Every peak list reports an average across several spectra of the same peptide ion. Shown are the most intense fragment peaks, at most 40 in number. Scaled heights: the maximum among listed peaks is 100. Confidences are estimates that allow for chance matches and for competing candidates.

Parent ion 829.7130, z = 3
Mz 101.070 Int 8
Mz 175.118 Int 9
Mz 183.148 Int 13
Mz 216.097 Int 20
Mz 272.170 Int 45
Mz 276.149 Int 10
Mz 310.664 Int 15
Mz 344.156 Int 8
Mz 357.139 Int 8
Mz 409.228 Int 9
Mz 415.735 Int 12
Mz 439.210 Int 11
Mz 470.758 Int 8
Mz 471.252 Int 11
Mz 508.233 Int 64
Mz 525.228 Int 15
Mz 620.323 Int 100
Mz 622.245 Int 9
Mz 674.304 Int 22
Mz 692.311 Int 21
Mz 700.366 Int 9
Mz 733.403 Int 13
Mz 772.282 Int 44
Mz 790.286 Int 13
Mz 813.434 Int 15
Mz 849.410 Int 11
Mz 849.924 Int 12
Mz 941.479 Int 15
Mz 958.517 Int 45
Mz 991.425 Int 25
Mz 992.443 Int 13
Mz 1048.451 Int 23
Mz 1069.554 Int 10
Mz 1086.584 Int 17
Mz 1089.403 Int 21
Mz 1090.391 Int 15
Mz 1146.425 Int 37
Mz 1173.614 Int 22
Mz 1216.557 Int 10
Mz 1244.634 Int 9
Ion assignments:
y1 +R 175.118
y2 +P 272.170
y3 +H 409.228
y5 +PN 620.323
y5++ 310.664
y6 +L 733.403
y7++ +P 415.735
y8 +Q 958.517
y9 +Q 1086.584
y10 +S 1173.614
y11 +A 1244.634
y16++ 849.410
b1 +[iTRAQ4plex]-M 276.149
b2 +Y 439.210
b5 +S[Phospho]PS 790.286
b8 +PSD 1089.403
b9 +G 1146.425
y7-NH3 813.434
y8-NH3++ 471.252
y9-NH3 1069.554
b3-H3PO4 508.233
b5-H3PO4 692.311
b5-H2O 772.282
b8-H3PO4 991.425
b9-H3PO4 1048.451
b11-H3PO4 1216.557
internal SQ 216.097
internal SQQ 344.156
internal PSDG 357.139
internal PSDGPA 525.228
imm. Q 101.070
y16++ iso1 849.924
b8-H3PO4 iso1 992.443
b8 iso1 1090.391
Peptide: [iTRAQ4plex]-MYS[Phospho]PSPSDGPASQQPLPNHPR - probable
Modifications: an iTRAQ 4-plex tag on the N-terminus and phosphorylation on S3; Calculated mass: 2486.1172 Da; Share of listed intensity explained: 90%; Bond coverage: 15 of 20; Species: Mus musculus

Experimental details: The analysed material came from Mus musculus. Fragmented using HCD.